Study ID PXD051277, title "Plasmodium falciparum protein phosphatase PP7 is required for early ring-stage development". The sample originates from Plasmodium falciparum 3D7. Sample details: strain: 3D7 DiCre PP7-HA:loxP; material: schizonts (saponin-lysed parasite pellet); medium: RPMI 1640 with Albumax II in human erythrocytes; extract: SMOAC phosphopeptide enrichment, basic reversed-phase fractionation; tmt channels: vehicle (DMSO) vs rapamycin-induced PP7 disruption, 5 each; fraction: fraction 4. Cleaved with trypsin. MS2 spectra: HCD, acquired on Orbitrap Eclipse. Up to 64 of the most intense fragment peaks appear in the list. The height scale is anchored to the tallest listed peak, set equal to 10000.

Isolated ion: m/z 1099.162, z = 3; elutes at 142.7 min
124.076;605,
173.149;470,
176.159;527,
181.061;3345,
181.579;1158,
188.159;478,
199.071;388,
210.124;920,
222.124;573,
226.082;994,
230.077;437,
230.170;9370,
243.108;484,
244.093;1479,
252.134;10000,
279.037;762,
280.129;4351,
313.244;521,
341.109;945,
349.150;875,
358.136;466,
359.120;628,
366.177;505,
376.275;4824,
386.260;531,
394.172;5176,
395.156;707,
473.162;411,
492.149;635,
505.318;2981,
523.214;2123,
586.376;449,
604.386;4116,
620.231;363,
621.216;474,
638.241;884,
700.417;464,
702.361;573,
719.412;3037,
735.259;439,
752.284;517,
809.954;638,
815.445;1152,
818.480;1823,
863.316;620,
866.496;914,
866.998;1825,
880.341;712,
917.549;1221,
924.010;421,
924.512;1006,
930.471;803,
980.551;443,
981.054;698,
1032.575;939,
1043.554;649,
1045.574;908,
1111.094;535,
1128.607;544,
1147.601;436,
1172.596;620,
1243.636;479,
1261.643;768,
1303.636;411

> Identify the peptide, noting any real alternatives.
(+42.01)-S(+79.97)S(+79.97)VNEDNQMELDLK(+229.16)NDDVVDVEK(+229.16) - 99%

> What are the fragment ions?
cleaved tag (230.170), b_2-H3PO4 (279.037), NED-H2O internal (341.109), DNQ internal (358.136), NED internal (359.120), y_1 (376.275), NEDN internal (473.162), b_4-H3PO4 (492.149), y_2 (505.318), y_3-H2O (586.376), y_3 (604.386), DLK(+229.16)N internal (700.417), K(+229.16)NDD internal (702.361), y_4 (719.412), y_10(2+) (809.954), y_5 (818.480), y_11(2+) (866.496), y_11(2+) 13C (866.998), y_6 (917.549), y_12(2+) (924.010), y_13(2+) (980.551), y_13(2+) 13C (981.054), y_7 (1032.575), y_8 (1147.601), y_9-H2O (1243.636), y_9 (1261.643)

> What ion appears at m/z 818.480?
The ion at m/z 818.480 is y_5, corresponding to the last 5 residues (VDVEK), charge 1+.